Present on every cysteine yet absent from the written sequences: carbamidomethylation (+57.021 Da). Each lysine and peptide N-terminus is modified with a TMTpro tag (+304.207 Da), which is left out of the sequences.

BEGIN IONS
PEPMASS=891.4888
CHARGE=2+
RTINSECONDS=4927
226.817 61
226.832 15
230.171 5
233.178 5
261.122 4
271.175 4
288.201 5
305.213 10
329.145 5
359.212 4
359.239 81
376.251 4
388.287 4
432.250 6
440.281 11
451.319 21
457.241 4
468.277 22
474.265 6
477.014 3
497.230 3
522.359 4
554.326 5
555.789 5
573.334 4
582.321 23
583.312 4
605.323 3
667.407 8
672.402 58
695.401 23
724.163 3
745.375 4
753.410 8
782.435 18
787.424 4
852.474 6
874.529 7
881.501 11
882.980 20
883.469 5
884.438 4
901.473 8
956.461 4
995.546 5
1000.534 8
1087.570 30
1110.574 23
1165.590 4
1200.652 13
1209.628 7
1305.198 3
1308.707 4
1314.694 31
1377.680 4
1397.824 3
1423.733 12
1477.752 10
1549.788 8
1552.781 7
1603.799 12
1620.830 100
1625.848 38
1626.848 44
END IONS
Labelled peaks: 288.20 y2, 359.24 y3, 474.27 y4, 573.33 y5, 672.40 y6, 787.42 y7, 901.47 y8, 1000.53 y9, 1087.57 y10, 1200.65 y11, 1314.69 y12, 468.28 b1, 582.32 b2, 695.40 b3, 782.44 b4, 881.50 b5, 995.55 b6, 1110.57 b7, 1209.63 b8, 1308.71 b9, 1423.73 b10, 271.18 y2-NH3, 457.24 y4-NH3, 883.47 y8-H2O, 884.44 y8-NH3, 1477.75 b11-NH3, 440.28 a1, 554.33 a2, 667.41 a3, 882.98 precursor-NH3^2+, 329.15 VND internal, 305.21 tag ion
Putative IDs: {"YNISVNDVVDAIR": 0.99}
PTMs: only the fixed ones; Molecular formula: C72[13C]7H129N19[15N]2O25; Matched intensity: 54%; Cleavages seen: 11 of 12; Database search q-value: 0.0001; From protein: Acriflavin resistance protein (acrD, Q6MP63); Species: Bdellovibrio bacteriovorus; Neutral mass: 1780.963 Da

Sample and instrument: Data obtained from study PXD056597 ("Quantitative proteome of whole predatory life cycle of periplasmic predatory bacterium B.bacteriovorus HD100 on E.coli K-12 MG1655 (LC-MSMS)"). This one is from Bdellovibrio bacteriovorus HD100. The sample: strain: HD100 and K-12 MG1655; material: cell pellet; genotype: wild type; medium: Ca/HEPES buffer. The proteins underwent trypsin digestion. The instrument was Orbitrap Fusion Lumos.